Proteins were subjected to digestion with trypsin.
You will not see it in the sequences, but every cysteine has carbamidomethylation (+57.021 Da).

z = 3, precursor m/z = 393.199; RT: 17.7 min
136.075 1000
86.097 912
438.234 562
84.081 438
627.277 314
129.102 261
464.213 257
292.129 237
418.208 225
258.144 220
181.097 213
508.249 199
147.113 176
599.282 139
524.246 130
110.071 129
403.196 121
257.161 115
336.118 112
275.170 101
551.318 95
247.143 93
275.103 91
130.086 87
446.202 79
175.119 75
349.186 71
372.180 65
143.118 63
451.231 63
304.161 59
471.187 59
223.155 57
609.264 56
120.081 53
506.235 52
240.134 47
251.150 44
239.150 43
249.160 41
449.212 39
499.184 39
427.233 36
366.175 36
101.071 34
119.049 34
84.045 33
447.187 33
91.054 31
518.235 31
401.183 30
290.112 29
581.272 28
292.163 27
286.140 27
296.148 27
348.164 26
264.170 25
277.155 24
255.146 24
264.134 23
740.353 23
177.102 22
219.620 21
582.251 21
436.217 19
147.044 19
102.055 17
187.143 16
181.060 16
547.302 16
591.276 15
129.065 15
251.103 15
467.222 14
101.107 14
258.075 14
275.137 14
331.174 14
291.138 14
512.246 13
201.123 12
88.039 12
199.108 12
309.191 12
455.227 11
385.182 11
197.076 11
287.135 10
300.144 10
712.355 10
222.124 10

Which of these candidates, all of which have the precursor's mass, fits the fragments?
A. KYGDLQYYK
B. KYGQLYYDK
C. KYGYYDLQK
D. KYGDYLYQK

Result: D, KYGDYLYQK. Matches (b and y ions) = 4 for A, 3 for B, 5 for C and 10 for D.

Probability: 90%
Explained peaks:
* 136.075 = Y immonium
* 86.097 = L/I immonium
* 438.234 = y3
* 84.081 = K-NH3 immonium
* 627.277 = b5
* 129.102 = y1-H2O
* 464.213 = b4
* 292.129 = int. YQ
* 258.144 = y2-NH3
* 147.113 = y1
* 599.282 = a5
* 257.161 = y2-H2O
* 336.118 = int. YGD
* 275.170 = y2
* 551.318 = y4
* 130.086 = y1-NH3
* 446.202 = b4-H2O
* 349.186 = b3
* 609.264 = b5-H2O
* 249.160 = int. YL-CO
* 499.184 = int. YGDY
* 101.071 = Q immonium
* 84.045 = Q-NH3 immonium
* 447.187 = b4-NH3
* 292.163 = b2
* 296.148 = y7+++
* 264.170 = a2
* 277.155 = int. YL
* 264.134 = int. YQ-CO
* 740.353 = b6
* 219.620 = y3++
* 436.217 = a4
* 101.107 = a1
* 275.137 = b2-NH3
* 331.174 = b3-H2O
* 88.039 = D immonium